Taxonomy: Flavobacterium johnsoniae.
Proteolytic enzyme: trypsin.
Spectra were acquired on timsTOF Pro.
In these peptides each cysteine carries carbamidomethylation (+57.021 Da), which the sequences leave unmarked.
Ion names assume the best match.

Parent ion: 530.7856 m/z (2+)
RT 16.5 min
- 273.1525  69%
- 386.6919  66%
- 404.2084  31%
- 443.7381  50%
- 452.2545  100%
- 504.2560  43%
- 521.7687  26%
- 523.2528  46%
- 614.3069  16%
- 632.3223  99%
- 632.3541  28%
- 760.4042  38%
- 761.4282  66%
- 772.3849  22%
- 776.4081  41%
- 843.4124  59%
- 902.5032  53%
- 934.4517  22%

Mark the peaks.
632.3223 [y6]; 386.6919 [b8++]; 843.4124 [b9]; 902.5032 [y9]; 760.4042 [y7]; 404.2084 [y4]; 521.7687 [precursor-H2O++]; 772.3849 [b8]; 614.3069 [y6-H2O]

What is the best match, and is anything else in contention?
SAAAKVEDAAK [0.99]

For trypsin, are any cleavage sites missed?
1 found, after K5.